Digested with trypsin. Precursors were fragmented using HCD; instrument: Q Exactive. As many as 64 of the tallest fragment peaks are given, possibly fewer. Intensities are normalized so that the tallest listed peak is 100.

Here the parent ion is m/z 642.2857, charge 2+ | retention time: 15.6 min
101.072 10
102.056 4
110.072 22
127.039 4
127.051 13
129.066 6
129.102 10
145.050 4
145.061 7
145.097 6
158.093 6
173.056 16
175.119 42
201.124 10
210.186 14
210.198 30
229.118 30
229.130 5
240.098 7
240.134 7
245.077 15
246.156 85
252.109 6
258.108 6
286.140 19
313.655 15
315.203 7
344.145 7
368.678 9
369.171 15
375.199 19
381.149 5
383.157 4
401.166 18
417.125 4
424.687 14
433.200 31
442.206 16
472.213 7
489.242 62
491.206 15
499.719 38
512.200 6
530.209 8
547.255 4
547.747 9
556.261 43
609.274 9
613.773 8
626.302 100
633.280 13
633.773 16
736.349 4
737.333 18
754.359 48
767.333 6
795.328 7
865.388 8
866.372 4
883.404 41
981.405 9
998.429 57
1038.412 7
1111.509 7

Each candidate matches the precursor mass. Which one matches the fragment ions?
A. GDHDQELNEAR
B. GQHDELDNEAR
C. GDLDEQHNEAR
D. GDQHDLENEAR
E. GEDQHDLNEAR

Answer: C

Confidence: high
Labelled peaks: 175.12: y1 | 246.16: y2 | 375.20: y3 | 489.24: y4 | 626.30: y5 | 313.66: y5(2+) | 754.36: y6 | 883.40: y7 | 442.21: y7(2+) | 998.43: y8 | 499.72: y8(2+) | 1111.51: y9 | 556.26: y9(2+) | 613.77: y10(2+) | 173.06: b2 | 286.14: b3 | 401.17: b4 | 530.21: b5 | 795.33: b7 | 1038.41: b9 | 158.09: y1-17 | 229.13: y2-17 | 472.21: y4-17 | 609.27: y5-17 | 736.35: y6-18 | 737.33: y6-17 | 368.68: y6-18(2+) | 369.17: y6-17(2+) | 865.39: y7-18 | 866.37: y7-17 | 433.20: y7-18(2+) | 981.41: y8-17 | 491.21: y8-17(2+) | 547.26: y9-18(2+) | 547.75: y9-17(2+) | 383.16: b4-18 | 512.20: b5-18 | 145.06: a2 | 767.33: a7 | 633.28: parent-18(2+) | 633.77: parent-17(2+) | 201.12: int(DL-28) | 229.12: int(DL) | 240.10: int(EQ-18) | 245.08: int(DE) | 252.11: int(HN) | 258.11: int(EQ) | 344.15: int(DLD) | 381.15: int(HNE) | 101.07: immonium Q | 102.06: immonium E | 110.07: immonium H